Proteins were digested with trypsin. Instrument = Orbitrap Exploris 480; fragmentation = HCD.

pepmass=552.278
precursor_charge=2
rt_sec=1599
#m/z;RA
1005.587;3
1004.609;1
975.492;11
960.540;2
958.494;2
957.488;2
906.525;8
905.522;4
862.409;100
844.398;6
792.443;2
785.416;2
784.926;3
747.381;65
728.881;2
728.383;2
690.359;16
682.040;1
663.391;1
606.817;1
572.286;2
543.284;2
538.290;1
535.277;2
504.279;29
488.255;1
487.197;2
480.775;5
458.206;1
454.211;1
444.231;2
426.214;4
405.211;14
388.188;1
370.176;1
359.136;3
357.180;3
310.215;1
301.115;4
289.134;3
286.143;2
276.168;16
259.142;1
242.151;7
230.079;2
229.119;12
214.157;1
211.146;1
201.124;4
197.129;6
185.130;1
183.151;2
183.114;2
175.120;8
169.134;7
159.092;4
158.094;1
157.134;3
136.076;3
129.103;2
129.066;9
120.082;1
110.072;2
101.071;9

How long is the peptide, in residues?
It contains 10 residues.

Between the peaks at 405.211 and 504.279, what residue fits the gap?
The separation is 99.068, consistent with valine (V) at residue mass 99.068.

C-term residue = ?
That is arginine (R).

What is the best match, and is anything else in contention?
GAIDGWVETR
Estimated confidence: high

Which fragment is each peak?
a2 101.071, b2 129.066, internal AI-CO 157.134, y1-NH3 158.094, imm W 159.092, y1 175.120, internal AI 185.130, internal ID-CO 201.124, a3 214.157, internal ID 229.119, b3 242.151, y2-NH3 259.142, y2 276.168, internal IDG 286.143, b4 357.180, internal DGW 359.136, y3-NH3 388.188, y3 405.211, internal DGWV 458.206, y8²⁺ 488.255, y4 504.279, y5 690.359, y6 747.381, y7-H2O 844.398, y7 862.409, y8-H2O 957.488, y8-H2O M+1 958.494, y8 975.492

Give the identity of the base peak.
The peak at m/z 862.409 is y7: the last 7 residues (DGWVETR), charge 1+.

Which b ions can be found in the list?
b2, b3 and b4.